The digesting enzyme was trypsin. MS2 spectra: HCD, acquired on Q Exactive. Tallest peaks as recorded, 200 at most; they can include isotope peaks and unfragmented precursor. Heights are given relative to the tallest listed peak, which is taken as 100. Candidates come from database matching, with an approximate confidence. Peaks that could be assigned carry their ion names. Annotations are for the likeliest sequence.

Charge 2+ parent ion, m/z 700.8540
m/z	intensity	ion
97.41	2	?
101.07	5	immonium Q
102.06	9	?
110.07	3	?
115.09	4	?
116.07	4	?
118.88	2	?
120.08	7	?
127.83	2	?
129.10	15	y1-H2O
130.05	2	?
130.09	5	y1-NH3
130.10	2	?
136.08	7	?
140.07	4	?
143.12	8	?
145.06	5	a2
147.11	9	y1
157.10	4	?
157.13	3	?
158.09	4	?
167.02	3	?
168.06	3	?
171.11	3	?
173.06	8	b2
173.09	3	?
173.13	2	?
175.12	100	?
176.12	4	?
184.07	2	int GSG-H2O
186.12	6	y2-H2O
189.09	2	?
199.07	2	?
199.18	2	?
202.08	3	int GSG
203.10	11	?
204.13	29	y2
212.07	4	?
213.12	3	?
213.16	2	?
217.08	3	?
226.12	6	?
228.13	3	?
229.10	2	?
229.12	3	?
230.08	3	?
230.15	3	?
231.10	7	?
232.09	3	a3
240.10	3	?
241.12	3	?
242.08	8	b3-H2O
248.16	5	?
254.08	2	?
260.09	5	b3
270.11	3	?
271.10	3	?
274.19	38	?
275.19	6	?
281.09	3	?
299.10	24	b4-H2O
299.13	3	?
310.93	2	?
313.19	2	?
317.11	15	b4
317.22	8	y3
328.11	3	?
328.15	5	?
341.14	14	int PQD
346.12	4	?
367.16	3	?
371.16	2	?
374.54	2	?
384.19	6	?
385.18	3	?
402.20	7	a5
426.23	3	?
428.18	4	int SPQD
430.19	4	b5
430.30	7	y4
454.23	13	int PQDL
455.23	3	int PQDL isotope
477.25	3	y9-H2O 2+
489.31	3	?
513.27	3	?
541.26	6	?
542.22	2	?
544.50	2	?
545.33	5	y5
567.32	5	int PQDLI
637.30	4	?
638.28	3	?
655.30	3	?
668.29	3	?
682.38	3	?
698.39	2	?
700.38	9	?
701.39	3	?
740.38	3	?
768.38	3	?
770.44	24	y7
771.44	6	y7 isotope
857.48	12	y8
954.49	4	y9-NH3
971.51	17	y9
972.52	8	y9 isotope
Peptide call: N(+0.98)GSGINSPQDLIGK
Estimated confidence: high, 99%
Lower-ranked matches: none close
Modified residues: deamidation on N1 | Formula: C58H97N17O23 | Theoretical neutral mass: 1399.6943 Da | Error: -0.6 ppm | Explained intensity: 42% | Backbone bonds with an ion: 11 of 13 | Measured neutral mass: 1399.693 Da